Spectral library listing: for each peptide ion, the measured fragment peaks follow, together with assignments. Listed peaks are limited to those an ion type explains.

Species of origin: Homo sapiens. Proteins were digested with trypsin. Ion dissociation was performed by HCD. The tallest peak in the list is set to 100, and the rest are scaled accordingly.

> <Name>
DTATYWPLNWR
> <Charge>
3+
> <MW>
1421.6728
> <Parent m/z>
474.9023
136.077; 20 imm(Y)
145.098; 1 TA-CO internal
159.093; 58 imm(W)
173.094; 2 TA internal
175.120; 8 y1
183.151; 6 PL-CO internal
189.088; 23 a2
199.073; 9 b2-H2O
211.147; 2 PL internal
217.083; 13 b2
237.125; 8 TY-CO internal
265.119; 2 TY internal
270.111; 3 b3-H2O
288.121; 2 b3
322.158; 2 YW-CO internal
325.189; 2 PLN internal
343.196; 23 y5++
344.172; 2 y2-NH3
350.152; 7 YW internal
361.201; 6 y2
371.158; 19 b4-H2O
389.167; 6 b4
458.216; 3 y3-NH3
534.224; 8 b5-H2O
588.329; 30 y4
668.354; 3 y5-NH3
685.383; 100 y5
738.317; 3 b6
871.465; 9 y6
ID confidence: very high

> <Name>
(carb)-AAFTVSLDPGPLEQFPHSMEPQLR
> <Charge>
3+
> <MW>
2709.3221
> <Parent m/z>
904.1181
101.071; 4 imm(Q)
110.072; 8 imm(H)
115.050; 11 b1
120.081; 37 imm(F)
155.082; 5 PG internal
158.092; 3 a2
173.129; 7 TV-CO internal
175.119; 11 y1
183.149; 6 PL-CO internal
186.087; 31 b2
187.107; 3 VS internal
201.123; 8 TV internal
211.144; 4 PL internal
215.139; 3 LE-CO internal
226.118; 5 PQ internal
229.118; 3 LD internal
231.113; 8 FT-H2O internal
243.134; 2 LE internal
249.123; 5 FT internal
252.133; 2 PGP internal
288.202; 2 y2
302.150; 14 AFT-H2O internal
305.161; 9 a3
316.150; 4 SLD internal
320.161; 5 AFT internal
333.156; 25 b3
340.187; 4 PLE internal
365.219; 5 PGPL internal
373.186; 8 QFP internal
416.193; 62 b4-H2O
434.203; 22 b4
468.242; 3 PLEQ internal
494.261; 8 PGPLE internal
513.315; 30 y4
515.261; 35 b5-H2O
602.294; 14 b6-H2O
620.307; 4 b6
622.318; 6 PGPLEQ internal
642.358; 6 y5
715.372; 3 b7-H2O
749.858; 3 y12++
773.398; 5 y6
854.929; 13 y14++
860.428; 10 y7
883.438; 12 y15++
922.959; 5 y16-H2O++
923.458; 8 y16-NH3++
931.965; 100 y16++
989.477; 10 y17++
997.486; 5 y8
1077.518; 2 y9-NH3
1089.539; 10 y19++
1094.541; 45 y9
1241.612; 13 y10
1352.638; 3 y11-NH3
1369.673; 7 y11
1498.726; 4 y12
ID confidence: very high

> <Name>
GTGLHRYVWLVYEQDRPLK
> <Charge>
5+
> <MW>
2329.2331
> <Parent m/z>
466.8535
101.071; 3 imm(Q)
102.055; 12 imm(E)
110.071; 12 imm(H)
129.102; 18 y1-H2O
130.086; 23 y1-NH3
131.082; 7 a2
136.076; 100 imm(Y)
141.066; 3 b2-H2O
147.113; 28 y1
159.077; 7 b2
159.091; 40 imm(W)
260.196; 14 y2
265.118; 25 YE-CO internal
293.114; 11 YE internal
357.250; 6 y3
370.207; 7 y6-NH3++
378.721; 4 y6++
393.205; 3 b7++
400.191; 3 QDR internal
434.238; 12 y7-H2O++
442.740; 25 b8++
443.242; 33 y7++
513.352; 13 y4
524.774; 61 y8++
526.774; 4 b9-H2O++
535.779; 39 b9++
574.311; 13 y9++
592.323; 38 b10++
628.376; 12 y5
739.404; 7 y6-NH3
756.436; 27 y6
856.478; 4 a8
884.481; 16 b8
885.479; 29 y7
1048.544; 3 y8
1070.553; 9 b9
ID confidence: very high

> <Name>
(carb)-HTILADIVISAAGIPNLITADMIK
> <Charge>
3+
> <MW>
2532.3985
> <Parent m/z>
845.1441
104.053; 4 imm(M)
110.072; 4 imm(H)
129.103; 6 y1-H2O
130.086; 4 y1-NH3
143.118; 5 GI-CO internal
147.113; 8 y1
159.077; 4 SA internal
171.113; 3 GI internal
181.072; 4 b1
183.113; 8 IS-H2O internal
200.103; 4 AAG internal
201.124; 6 IS internal
212.103; 17 PN internal
213.160; 3 IV internal
227.176; 3 IL internal
228.134; 6 NL internal
230.114; 3 SAA internal
242.150; 2 AGI internal
260.197; 3 y2
282.119; 4 b2
287.135; 7 SAAG internal
325.187; 18 IPN internal
377.192; 3 b3-H2O
391.239; 4 y3
395.205; 7 b3
404.222; 12 b7++
438.272; 8 IPNL internal
444.753; 3 b8-H2O++
453.756; 33 b8++
506.265; 6 y4
508.287; 8 b4
510.298; 19 b9++
544.809; 29 b10-H2O++
553.815; 13 b10++
558.311; 17 y10++
577.304; 6 y5
579.324; 9 b5
580.328; 26 b11-H2O++
624.849; 5 b12++
678.348; 20 y6
694.352; 39 b6
779.444; 7 a7
789.433; 3 b7-H2O
791.433; 12 y7
807.437; 55 b7
888.496; 3 b8-H2O
904.522; 7 y8
906.505; 49 b8
1018.560; 5 y9
1019.584; 14 b9
1088.617; 6 b10-H2O
1098.590; 3 y10-NH3
1106.629; 3 b10
1115.614; 100 y10
1159.644; 4 b11-H2O
1228.705; 4 y11
1248.696; 3 b12
1285.720; 20 y12
1305.711; 5 b13
1356.759; 8 y13
1514.820; 2 y15
ID confidence: very high